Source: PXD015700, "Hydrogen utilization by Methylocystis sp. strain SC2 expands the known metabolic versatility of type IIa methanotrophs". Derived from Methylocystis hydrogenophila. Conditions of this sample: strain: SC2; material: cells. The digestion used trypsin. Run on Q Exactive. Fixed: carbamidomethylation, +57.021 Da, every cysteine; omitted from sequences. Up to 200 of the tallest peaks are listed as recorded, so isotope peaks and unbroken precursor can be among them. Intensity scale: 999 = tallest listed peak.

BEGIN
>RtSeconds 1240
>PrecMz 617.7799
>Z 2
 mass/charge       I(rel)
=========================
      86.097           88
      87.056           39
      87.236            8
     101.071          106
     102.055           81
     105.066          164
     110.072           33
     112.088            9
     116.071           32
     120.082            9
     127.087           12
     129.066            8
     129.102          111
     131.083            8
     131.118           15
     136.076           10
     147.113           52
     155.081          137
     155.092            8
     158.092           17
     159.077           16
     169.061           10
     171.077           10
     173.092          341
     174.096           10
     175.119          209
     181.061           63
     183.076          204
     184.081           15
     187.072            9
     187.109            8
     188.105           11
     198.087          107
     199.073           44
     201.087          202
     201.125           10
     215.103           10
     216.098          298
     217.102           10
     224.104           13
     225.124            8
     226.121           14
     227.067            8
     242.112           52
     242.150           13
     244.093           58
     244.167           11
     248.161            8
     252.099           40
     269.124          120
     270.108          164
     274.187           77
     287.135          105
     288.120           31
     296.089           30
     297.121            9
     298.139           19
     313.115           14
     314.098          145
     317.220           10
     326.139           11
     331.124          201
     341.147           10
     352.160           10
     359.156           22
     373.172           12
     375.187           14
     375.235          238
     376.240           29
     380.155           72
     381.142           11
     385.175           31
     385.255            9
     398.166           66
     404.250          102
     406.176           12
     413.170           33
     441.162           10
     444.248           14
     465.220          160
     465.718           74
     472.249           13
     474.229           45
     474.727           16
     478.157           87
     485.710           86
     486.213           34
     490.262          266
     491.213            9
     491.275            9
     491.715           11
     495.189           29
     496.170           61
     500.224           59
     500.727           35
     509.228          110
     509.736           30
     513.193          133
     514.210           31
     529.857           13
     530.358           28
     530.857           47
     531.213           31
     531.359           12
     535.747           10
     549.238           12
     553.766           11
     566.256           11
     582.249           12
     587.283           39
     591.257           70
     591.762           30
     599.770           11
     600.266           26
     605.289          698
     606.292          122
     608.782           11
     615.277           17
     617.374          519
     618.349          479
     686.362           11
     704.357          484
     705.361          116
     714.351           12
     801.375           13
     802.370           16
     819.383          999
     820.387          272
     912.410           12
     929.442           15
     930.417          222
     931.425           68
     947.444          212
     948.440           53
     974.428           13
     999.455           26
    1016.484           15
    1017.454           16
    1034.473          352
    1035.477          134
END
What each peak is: y7 at 819.383; y5 at 605.289; y6 at 704.357; y9 at 1034.473; a2 at 173.092; internal SQ at 216.098; y7 13C at 820.387; y4 at 490.262; y3 at 375.235; y8-17 at 930.417; y8 at 947.444; y1 at 175.119; b2-18 at 183.076; b2 at 201.087; internal SQD at 331.124; b3-18 at 270.108; y8-18(2+) at 465.220; y9 13C at 1035.477; b5-18 at 513.193; y5 13C at 606.292; internal ASQ-18 at 269.124; y6 13C at 705.361; y9-17(2+) at 509.228; internal SQ-18 at 198.087; imm. Q at 101.071; internal ASQ at 287.135; a1 at 102.055; y2 at 274.187; y8-18(2+) 13C at 465.718; y8-17 13C at 931.425; b4-18 at 398.166; internal QD at 244.093; y8 13C at 948.440; y8(2+) at 474.229; y5-18 at 587.283; b3 at 288.120; y3 13C at 376.240; y1-17 at 158.092; y8(2+) 13C at 474.727; internal AS at 159.077; y9-17 at 1017.454; b2-18 13C at 184.081; internal SQD-18 at 313.115; y7-18 at 801.375; y4-18 at 472.249; internal SQ-28 at 188.105; internal SQ 13C at 217.102; a2 13C at 174.096; internal TV at 201.125; internal DV at 215.103; imm. R-17 at 112.088; internal AS-28 at 131.083; internal DV-28 at 187.109
Rank 1: EASQDVDDTVR (confidence 0.99)
Precursor mass error: -1.7 ppm; Bond coverage: 9 of 10; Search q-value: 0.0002